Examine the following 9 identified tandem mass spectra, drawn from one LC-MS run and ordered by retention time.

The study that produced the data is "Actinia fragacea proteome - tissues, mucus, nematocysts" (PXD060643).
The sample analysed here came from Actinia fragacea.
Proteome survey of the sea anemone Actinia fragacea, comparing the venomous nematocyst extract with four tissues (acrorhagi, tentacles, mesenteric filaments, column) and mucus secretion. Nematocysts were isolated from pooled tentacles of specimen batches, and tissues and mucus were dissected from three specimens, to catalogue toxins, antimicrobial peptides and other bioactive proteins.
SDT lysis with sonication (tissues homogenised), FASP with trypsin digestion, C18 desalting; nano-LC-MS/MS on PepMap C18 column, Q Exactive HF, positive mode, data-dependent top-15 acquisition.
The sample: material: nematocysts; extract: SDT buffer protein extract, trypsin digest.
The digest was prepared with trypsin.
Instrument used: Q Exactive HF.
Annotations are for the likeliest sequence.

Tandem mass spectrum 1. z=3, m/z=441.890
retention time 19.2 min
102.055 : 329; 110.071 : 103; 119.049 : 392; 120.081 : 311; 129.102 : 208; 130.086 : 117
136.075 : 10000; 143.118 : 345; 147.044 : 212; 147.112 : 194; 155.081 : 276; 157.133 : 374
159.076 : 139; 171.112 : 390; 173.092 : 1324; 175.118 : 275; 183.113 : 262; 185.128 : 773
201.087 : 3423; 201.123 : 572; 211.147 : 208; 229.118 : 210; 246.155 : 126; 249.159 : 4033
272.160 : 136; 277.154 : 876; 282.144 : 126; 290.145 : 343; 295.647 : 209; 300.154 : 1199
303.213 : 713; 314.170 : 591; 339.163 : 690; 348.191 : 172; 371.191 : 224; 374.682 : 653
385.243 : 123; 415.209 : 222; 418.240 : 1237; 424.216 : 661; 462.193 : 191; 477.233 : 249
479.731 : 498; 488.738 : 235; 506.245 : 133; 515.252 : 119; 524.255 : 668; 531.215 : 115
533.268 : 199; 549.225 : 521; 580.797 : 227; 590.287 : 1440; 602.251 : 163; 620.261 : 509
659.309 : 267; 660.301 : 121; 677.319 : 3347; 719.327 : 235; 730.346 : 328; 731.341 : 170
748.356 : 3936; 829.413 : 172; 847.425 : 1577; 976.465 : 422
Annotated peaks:
147.112 y1 +K
303.213 y2 +R
418.240 y3 +D
533.268 y4 +D
590.287 y5 +G
295.647 y5++
677.319 y6 +S
339.163 y6++
748.356 y7 +A
374.682 y7++
847.425 y8 +V
424.216 y8++
976.465 y9 +E
488.738 y9++
524.255 y10++ +A
580.797 y11++ +L
277.154 b2 +YL
348.191 b3 +A
477.233 b4 +E
129.102 y1-H2O
130.086 y1-NH3
515.252 y4-H2O
659.309 y6-H2O
730.346 y7-H2O
829.413 y8-H2O
415.209 y8-H2O++
479.731 y9-H2O++
249.159 a2
143.118 VA-CO internal
157.133 LA-CO internal
159.076 AS internal
171.112 VA internal
173.092 AE-CO internal
185.128 LA internal
201.087 AE internal
201.123 EV-CO internal
229.118 EV internal
282.144 AEV-H2O internal
300.154 AEV internal
314.170 LAE internal
371.191 AEVA internal
102.055 immonium E
136.075 immonium Y
Candidates, best first:
1. YLAEVASGDDRK [0.99]
Calculated monoisotopic mass: 1322.6466 Da
Matched intensity: 90%
Cleavages seen: 11 of 11
Residues the ladder does not order: none

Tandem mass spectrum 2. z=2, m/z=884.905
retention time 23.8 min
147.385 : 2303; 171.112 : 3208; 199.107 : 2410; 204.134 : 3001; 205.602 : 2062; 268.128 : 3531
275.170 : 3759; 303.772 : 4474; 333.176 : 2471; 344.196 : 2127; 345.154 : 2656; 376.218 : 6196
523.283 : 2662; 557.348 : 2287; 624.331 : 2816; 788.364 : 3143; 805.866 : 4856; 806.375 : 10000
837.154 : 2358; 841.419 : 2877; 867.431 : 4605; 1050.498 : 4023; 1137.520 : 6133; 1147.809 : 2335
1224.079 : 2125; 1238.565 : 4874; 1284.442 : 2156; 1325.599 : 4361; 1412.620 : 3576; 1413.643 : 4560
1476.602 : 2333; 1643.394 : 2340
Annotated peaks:
204.134 y2 +GK
333.176 y3 +E
1050.498 y10
1137.520 y11 +S
1238.565 y12 +T
1325.599 y13 +S
1412.620 y14 +S
805.866 y16++ +PT
Candidates, best first:
1. SAPTSSTSSSVDETVEGK [0.90]
Calculated monoisotopic mass: 1767.8010 Da
Matched intensity: 30%
Cleavages seen: 8 of 17
Residues the ladder does not order: S1-A2, P3-T4, S9-V15, G17-K18

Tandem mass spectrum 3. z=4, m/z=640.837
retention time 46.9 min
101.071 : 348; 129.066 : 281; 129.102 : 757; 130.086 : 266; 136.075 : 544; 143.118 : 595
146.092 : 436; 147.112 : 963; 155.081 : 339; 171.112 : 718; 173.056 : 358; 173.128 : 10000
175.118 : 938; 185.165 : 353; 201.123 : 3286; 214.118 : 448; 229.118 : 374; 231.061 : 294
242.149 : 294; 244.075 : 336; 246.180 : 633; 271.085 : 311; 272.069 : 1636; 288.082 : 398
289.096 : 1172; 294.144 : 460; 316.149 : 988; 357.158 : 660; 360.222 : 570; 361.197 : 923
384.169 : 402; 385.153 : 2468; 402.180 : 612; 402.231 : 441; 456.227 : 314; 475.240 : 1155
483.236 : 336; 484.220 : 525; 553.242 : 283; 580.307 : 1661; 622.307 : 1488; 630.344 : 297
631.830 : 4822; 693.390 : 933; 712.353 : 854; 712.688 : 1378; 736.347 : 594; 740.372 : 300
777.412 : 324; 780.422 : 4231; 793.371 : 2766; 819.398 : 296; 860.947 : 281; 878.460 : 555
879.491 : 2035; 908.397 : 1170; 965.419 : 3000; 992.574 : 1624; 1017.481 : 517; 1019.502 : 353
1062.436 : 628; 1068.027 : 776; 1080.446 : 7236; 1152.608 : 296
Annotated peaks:
147.112 y1 +K
246.180 y2 +V
860.947 y15++
1019.502 y18++ +GME
1068.027 y19++ +P
712.353 y19+++
171.112 b2 +VA
242.149 b3 +A
129.102 y1-H2O
130.086 y1-NH3
143.118 a2
712.688 y19+++ 13C
Candidates, best first:
1. VAAALPGMESTTDKTNKEDLIEVK [0.90]
Calculated monoisotopic mass: 2559.3102 Da
Matched intensity: 11%
Cleavages seen: 7 of 23
Residues the ladder does not order: V1-A2, A4-L5, G7-E9, S10-E22
Probably mixed in: QC(+57.02)LVSLGYNVK (2+, m/z 640.84): b2 289.096, y3 360.222, b3 402.180, y5 580.307, y6 693.390, y7 780.422, y8 879.491, y9 992.574, y10 1152.608

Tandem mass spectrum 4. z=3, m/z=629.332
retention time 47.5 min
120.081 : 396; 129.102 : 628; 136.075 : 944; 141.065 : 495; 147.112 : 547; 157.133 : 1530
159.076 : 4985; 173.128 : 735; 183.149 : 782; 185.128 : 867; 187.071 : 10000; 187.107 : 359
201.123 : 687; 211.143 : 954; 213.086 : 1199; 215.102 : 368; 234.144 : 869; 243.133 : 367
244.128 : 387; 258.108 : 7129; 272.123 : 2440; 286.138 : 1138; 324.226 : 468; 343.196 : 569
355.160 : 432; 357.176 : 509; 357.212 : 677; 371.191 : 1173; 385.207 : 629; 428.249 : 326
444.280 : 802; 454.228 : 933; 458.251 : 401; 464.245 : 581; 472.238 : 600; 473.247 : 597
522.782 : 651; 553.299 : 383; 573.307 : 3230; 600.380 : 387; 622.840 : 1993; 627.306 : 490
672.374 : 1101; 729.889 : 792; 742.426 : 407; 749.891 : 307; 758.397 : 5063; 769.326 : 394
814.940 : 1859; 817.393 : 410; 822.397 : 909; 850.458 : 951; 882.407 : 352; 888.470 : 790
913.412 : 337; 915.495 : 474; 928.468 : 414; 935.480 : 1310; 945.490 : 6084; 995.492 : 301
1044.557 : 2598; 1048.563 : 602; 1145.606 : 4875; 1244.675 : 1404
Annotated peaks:
147.112 y1 +K
234.144 y2 +S
444.280 y4 +PL
600.380 y5 +R
888.470 y7 +QC(+57.02)
945.490 y8 +G
473.247 y8++
1044.557 y9 +V
522.782 y9++
1145.606 y10 +T
573.307 y10++
1244.675 y11 +V
622.840 y11++
672.374 y12++ +V
729.889 y13++ +D
758.397 y14++ +G
814.940 y15++ +L
850.458 y16++ +A
187.071 b2 +DA
258.108 b3 +A
371.191 b4 +L
129.102 y1-H2O
928.468 y8-NH3
464.245 y8-H2O++
749.891 y14-NH3++
159.076 a2
343.196 a4
157.133 AL-CO internal
173.128 VT-CO internal
183.149 PL-CO internal
185.128 AL internal
187.107 DV-CO internal
201.123 VT internal
211.143 PL internal
215.102 DV internal
272.123 GDV internal
286.138 LGD internal
357.176 ALGD internal
357.212 VTVG internal
385.207 LGDV internal
Candidates, best first:
1. DAALGDVVTVGQC(+57.02)RPLSK [0.99]
Calculated monoisotopic mass: 1884.9727 Da
Matched intensity: 84%
Cleavages seen: 14 of 17
Residues the ladder does not order: D1-A2, Q12-C13, P15-L16

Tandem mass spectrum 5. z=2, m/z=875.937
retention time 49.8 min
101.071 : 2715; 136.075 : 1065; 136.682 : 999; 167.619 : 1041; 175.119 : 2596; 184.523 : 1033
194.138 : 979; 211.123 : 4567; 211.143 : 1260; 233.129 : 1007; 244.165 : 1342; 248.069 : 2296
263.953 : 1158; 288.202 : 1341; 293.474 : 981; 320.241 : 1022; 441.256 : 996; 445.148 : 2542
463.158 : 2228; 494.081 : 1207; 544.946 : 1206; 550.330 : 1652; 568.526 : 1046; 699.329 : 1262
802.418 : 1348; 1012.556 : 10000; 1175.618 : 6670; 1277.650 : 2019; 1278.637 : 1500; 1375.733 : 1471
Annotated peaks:
175.119 y1 +R
288.202 y2 +I
550.330 y4 +VY
802.418 y6 +HD
1012.556 y8 +PL
1175.618 y9 +Y
1375.733 y11 +SI
248.069 b2 +SC(+57.02)
463.158 b4 +QS
445.148 b4-H2O
211.143 PL internal
101.071 immonium Q
136.075 immonium Y
Candidates, best first:
1. SC(+57.02)QSIYPLHDVYIR [0.99]
Calculated monoisotopic mass: 1749.8508 Da
Matched intensity: 61%
Cleavages seen: 9 of 13
Residues the ladder does not order: S1-C2, P7-L8, H9-D10, V11-Y12

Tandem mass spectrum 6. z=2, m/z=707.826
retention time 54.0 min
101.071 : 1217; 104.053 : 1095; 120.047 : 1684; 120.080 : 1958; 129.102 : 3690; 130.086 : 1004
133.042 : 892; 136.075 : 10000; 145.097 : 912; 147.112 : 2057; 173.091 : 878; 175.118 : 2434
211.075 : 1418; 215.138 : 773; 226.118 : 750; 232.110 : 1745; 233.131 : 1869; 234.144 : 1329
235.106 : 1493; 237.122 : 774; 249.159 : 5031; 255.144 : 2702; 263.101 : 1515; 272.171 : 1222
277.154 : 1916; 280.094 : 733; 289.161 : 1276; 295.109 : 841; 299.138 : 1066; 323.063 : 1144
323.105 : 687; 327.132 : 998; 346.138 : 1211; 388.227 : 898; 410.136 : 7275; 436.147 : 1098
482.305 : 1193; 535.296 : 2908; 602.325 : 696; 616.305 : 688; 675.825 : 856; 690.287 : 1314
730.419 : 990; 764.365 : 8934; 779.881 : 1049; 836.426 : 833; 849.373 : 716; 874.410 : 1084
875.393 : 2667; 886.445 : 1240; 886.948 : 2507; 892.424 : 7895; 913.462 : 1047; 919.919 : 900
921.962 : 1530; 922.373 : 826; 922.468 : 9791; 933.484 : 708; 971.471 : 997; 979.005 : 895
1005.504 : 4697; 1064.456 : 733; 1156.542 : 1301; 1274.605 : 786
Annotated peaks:
175.118 y1 +R
289.161 y2 +N
388.227 y3 +V
535.296 y4 +F
764.365 y7 +GGD
892.424 y8 +Q
1005.504 y9 +I
263.101 b2 +DF
410.136 b3 +M(+15.99)
874.410 y8-H2O
875.393 y8-NH3
346.138 b3-CH4SO
690.287 b6-H2O
235.106 a2
675.825 precursor-CH4SO++
101.071 immonium Q
104.053 immonium M
120.080 immonium F
Candidates, best first:
1. DFM(+15.99)IQGGDFVNR [0.99]
Calculated monoisotopic mass: 1413.6347 Da
Matched intensity: 40%
Cleavages seen: 8 of 11
Residues the ladder does not order: D1-F2, G6-D8

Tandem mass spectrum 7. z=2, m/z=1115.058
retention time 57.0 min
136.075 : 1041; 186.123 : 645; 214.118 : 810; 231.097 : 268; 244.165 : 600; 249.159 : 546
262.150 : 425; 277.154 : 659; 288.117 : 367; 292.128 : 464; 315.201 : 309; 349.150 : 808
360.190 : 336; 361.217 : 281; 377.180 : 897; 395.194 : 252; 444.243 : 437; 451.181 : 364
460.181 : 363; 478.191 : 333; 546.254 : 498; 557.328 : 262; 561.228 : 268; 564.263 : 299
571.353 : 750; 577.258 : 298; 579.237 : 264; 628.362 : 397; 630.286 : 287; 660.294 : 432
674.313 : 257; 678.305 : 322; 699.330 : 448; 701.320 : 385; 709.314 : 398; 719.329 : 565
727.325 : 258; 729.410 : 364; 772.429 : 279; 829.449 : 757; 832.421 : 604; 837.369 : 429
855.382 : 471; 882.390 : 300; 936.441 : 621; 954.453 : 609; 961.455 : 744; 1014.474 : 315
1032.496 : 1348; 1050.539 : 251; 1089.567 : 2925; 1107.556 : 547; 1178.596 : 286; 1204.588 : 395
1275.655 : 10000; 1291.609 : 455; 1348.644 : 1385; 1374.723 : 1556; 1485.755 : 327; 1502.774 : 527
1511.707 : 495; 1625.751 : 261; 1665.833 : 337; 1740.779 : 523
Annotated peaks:
244.165 y2 +PK
315.201 y3 +A
444.243 y4 +E
557.328 y5 +I
628.362 y6 +A
729.410 y7 +T
1050.539 y10 +GTY
1107.556 y11 +G
1178.596 y12 +A
1275.655 y13 +P
1374.723 y14 +V
1502.774 y15 +Q
1665.833 y16 +Y
277.154 b2 +LY
564.263 b5 +TEG
727.325 b6 +Y
855.382 b7 +Q
954.453 b8 +V
1485.755 y15-NH3
360.190 b3-H2O
546.254 b5-H2O
709.314 b6-H2O
837.369 b7-H2O
936.441 b8-H2O
249.159 a2
699.330 a6
231.097 TE internal
288.117 TEG internal
292.128 YQ internal
349.150 GYQ internal
451.181 YTEG internal
478.191 EGYQ internal
136.075 immonium Y
Candidates, best first:
1. LYTEGYQVPAGGTYTAIEAPK [0.99]
Calculated monoisotopic mass: 2228.1001 Da
Matched intensity: 58%
Cleavages seen: 14 of 20
Residues the ladder does not order: L1-Y2, T3-G5, G12-Y14, P20-K21

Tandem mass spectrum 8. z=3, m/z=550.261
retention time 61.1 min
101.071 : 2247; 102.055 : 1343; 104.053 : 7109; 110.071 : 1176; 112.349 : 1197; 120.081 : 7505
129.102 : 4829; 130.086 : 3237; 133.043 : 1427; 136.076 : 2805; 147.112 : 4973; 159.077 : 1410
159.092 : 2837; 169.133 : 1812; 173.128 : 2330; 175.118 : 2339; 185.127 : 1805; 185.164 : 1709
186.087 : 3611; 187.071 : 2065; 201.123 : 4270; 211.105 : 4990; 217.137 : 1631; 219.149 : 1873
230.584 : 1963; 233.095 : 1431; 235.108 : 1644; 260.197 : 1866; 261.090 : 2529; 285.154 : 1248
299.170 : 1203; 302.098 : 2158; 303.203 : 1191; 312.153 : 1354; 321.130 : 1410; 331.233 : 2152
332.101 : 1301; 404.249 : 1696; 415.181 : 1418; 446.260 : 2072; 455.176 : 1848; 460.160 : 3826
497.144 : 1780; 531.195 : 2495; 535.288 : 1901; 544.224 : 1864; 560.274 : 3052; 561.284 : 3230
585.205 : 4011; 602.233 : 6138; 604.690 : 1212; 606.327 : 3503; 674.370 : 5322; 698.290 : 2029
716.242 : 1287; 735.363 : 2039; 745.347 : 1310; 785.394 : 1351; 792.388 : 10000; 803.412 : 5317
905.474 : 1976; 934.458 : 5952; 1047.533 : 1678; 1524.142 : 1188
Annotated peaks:
147.112 y1 +K
260.197 y2 +L
331.233 y3 +A
446.260 y4 +D
561.284 y5 +D
674.370 y6 +L
803.412 y7 +E
934.458 y8 +M
1047.533 y9 +I
332.101 b3 +C(+57.02)GN
460.160 b4 +Q
531.195 b5 +A
602.233 b6 +A
129.102 y1-H2O
130.086 y1-NH3
585.205 b6-NH3
698.290 b7-NH3
133.043 a1
302.098 DDA internal
415.181 LDDA internal
101.071 immonium Q
102.055 immonium E
104.053 immonium M
Candidates, best first:
1. C(+57.02)GNQAAIMELDDALK [0.99]
Calculated monoisotopic mass: 1647.7596 Da
Matched intensity: 44%
Cleavages seen: 12 of 14
Residues the ladder does not order: C1-N3
Probably mixed in: LSEMVGQLGEAMTGVK (3+, m/z 550.61): b2 201.123, y3 303.203, y4 404.249, y5 535.288, b5 560.274, y6 606.327, y8 792.388, y9 905.474

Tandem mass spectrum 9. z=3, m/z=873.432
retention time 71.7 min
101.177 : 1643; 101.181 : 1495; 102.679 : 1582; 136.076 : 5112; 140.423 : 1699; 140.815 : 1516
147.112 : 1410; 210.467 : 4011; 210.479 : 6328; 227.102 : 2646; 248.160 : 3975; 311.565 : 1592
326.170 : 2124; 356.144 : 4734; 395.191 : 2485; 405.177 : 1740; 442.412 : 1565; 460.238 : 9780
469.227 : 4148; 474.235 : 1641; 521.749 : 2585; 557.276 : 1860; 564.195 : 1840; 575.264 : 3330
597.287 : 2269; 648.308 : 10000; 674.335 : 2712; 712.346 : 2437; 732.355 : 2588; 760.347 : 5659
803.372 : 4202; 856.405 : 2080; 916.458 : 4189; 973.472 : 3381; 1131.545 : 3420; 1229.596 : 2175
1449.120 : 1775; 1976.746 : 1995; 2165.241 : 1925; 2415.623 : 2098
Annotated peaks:
147.112 y1 +K
248.160 y2 +T
460.238 y4 +PD
575.264 y5 +D
674.335 y6 +V
803.372 y7 +E
916.458 y8 +I
648.308 b5
973.472 b8 +PEV
1131.545 b10 +SA
521.749 b9-H2O++
227.102 PE internal
326.170 VPE internal
474.235 NYVP internal
136.076 immonium Y
Candidates, best first:
1. RDNYVPEVSALDTELIEVDPDTK [0.90]
Calculated monoisotopic mass: 2617.2759 Da
Matched intensity: 49%
Cleavages seen: 10 of 22
Residues the ladder does not order: R1-V5, P6-V8, S9-A10, L11-L15, P20-D21